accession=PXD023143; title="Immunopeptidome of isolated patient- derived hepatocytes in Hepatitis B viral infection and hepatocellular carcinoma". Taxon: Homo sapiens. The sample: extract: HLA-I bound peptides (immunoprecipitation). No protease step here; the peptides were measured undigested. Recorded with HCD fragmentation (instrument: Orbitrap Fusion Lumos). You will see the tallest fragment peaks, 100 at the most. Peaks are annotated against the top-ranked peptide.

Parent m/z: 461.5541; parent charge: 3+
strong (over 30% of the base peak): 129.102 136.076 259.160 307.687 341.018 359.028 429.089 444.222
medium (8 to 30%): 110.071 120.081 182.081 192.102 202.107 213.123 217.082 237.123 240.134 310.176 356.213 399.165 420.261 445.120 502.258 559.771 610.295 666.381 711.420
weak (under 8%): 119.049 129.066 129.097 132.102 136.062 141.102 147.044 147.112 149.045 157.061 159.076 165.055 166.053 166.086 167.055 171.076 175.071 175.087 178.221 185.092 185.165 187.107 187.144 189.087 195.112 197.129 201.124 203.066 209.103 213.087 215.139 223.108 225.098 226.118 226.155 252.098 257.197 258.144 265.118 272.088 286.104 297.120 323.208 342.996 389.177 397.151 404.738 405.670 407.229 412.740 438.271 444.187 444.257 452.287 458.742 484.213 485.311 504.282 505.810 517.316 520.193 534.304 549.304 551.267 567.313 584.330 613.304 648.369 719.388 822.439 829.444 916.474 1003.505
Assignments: 182.08 = y1+ +Y, 310.18 = y2+ +K, 438.27 = y3+ +K, 567.31 = y4+ +E, 666.38 = y5+ +V, 829.44 = y6+ +Y, 916.47 = y7+ +S, 458.74 = y7++, 1003.51 = y8+ +S, 502.26 = y8++, 559.77 = y9++ +D, 610.30 = y10++ +T, 265.12 = b2+ +YT, 420.26 = y3-H2O+, 549.30 = y4-H2O+, 648.37 = y5-H2O+, 237.12 = a2+, 485.31 = internal VEKK, 136.08 = Y immonium
Best match: YTDSSYVEKKY (confidence 99%)
Mods: none; Molecular formula: C63H91N13O22; Monoisotopic mass: 1381.6402 Da; Error: +0.2 ppm; Share of listed intensity explained: 23%; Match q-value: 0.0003; Protein: Glutathione S-transferase Mu 5 (GSTM5, P46439); Location: 23-33; Organism: Homo sapiens; Order taken from the database: none